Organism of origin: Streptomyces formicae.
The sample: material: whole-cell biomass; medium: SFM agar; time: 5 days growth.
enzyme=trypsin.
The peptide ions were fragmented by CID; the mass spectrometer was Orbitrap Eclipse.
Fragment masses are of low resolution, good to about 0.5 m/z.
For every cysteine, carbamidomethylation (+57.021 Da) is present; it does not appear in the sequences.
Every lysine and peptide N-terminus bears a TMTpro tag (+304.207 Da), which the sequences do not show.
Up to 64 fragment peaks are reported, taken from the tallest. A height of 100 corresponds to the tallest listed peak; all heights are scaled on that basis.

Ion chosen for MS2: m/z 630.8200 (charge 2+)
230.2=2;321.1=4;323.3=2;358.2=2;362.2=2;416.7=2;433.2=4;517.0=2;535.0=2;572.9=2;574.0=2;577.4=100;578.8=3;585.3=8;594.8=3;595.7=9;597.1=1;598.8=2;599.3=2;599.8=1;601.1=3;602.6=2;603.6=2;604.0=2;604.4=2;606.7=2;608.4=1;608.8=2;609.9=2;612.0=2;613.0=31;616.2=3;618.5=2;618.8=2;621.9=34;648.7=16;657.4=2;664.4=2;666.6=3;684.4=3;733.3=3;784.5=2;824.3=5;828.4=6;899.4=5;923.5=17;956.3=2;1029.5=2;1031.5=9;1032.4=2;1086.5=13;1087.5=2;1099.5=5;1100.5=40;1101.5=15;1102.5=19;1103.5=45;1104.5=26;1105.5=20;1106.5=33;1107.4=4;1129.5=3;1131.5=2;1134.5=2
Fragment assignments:
- 684.4: y5
- 828.4: y7
- 899.4: y8
- 362.2: b1
- 433.2: b2
- 577.4: b4
- 664.4: b5
- 824.3: b6
- 923.5: b7
- 1086.5: b8
- 321.1: y2-17
- 621.9: precursor-18^2
- 1087.5: b8 iso1
Peptide: GAGSSCVYR - firm
PTMs: only the fixed ones; Formula: C46[13C]7H86N14[15N]2O17S; Monoisotopic mass: 1259.6253 Da; Precursor error: +0.1 ppm; Cleavages seen: 7 of 8; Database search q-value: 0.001; Neutral mass: 1259.625 Da; Peptide ends: one end was not made by the enzyme; Residues the ladder does not order: G3-S4